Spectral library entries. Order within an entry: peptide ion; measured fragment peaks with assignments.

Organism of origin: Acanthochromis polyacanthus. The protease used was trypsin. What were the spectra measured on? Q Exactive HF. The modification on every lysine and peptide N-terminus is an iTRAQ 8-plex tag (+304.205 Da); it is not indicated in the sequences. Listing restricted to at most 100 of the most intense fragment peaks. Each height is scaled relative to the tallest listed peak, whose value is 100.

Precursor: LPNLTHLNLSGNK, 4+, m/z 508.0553
102.06 5
110.07 62 "immonium H"
127.05 11
129.10 2
130.09 2
136.08 16
139.09 24
141.09 12
141.10 18
143.10 40
145.06 5
145.11 32
147.11 38
149.12 19
153.11 36
157.10 8
158.10 3
159.10 9
160.09 13
160.10 2
161.11 19
162.09 8
163.10 9
163.11 7
165.12 11
166.10 13
169.13 2
170.10 3
172.07 7
175.12 14
183.11 3
188.15 4
200.14 3
201.12 2
201.18 70
203.18 13
205.19 21
212.10 14
215.12 2
217.18 2
219.19 67
221.19 14
223.16 2
223.20 19
227.12 2
228.13 5
239.11 3
251.15 6
255.15 2
260.09 3
290.15 5
304.28 5
305.21 53 "whole tag"
322.24 8
323.22 4
325.19 3 "int(PNL)"
330.15 2
347.18 2
352.20 6 "int(LTH)"
365.19 4 "int(HLN)"
376.25 9
380.71 2
388.28 7
390.30 10 "a1"
395.72 3
408.23 2
413.00 5
417.29 7
418.29 100 "b1"
431.01 5
450.31 2
451.32 71 "y1"
461.30 11
466.24 3 "int(NLTH)"
468.27 2
481.79 5 "b6-H2O++"
489.34 2
490.33 2
490.80 7 "b6++"
490.98 2
538.35 2
547.33 3 "b7++"
563.30 8 "int(PNLTH)"
565.36 12 "y2"
566.36 2
579.33 5
590.36 2
604.36 13 "b8++"
622.38 18 "y3"
629.39 7 "b3"
676.38 5 "int(PNLTHL)"
692.39 3 "y4-NH3"
709.41 8 "y4"
742.48 6 "b4"
761.43 2
773.39 2
790.42 8
825.51 7 "b5-H2O"
843.53 11 "b5"
903.51 5
P(correct): 0.99

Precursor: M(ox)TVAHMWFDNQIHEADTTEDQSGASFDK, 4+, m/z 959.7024
101.07 13 "immonium Q"
102.06 5 "immonium E"
104.05 5 "immonium M"
110.07 70 "immonium H"
126.06 6
136.08 8
138.05 25
139.09 23
141.09 7
141.10 16
143.10 39
145.11 31
147.11 25
149.12 23
157.10 10
158.08 5
159.09 11 "immonium W"
159.10 6
160.09 10
161.11 20
162.09 11
165.12 10
166.10 10
168.07 9
171.08 5
175.12 20
198.09 5 "int(SGA-H2O)"
201.18 100
203.18 14
204.09 8
205.19 38
207.11 10
216.10 8 "int(SGA)"
219.19 87
221.19 12
223.20 31
226.12 9
227.07 5
233.13 6
244.09 7
261.12 7
305.21 29 "whole tag"
323.22 34
376.25 4
388.29 4
398.73 7
404.28 8
416.73 16
418.29 10
430.73 35 "b5++"
450.31 6
451.32 75 "y1"
452.25 6 "b1"
453.18 5 "int(HEAD)"
496.25 16 "b6++"
566.34 45 "y2"
567.36 7
575.29 4
585.80 4
589.29 9 "b7++"
589.80 5
629.32 13
652.37 8 "b3"
659.41 8
662.83 5 "b8++"
711.33 5 "b15+++"
713.41 27 "y3"
720.34 10 "b9++"
723.40 20 "b4"
735.36 5
777.36 8 "b10++"
800.44 48 "y4"
809.39 7
836.40 5
841.39 12 "b11++"
841.89 14 "b11++ 13C"
860.46 10 "b5"
871.49 11 "y5"
897.94 5 "b12++"
898.41 11 "b20+++"
927.49 6
928.50 26 "y6"
950.51 6
951.50 5
953.49 6
954.50 6
983.45 8
991.50 5 "b6"
995.50 9
998.99 4
1015.54 19 "y7"
1031.49 6
1124.02 5 "b16++"
1126.57 5 "y8-NH3"
1170.58 4
1178.58 5
1257.63 7
1287.72 5
1347.61 5
1469.72 6
P(correct): 0.99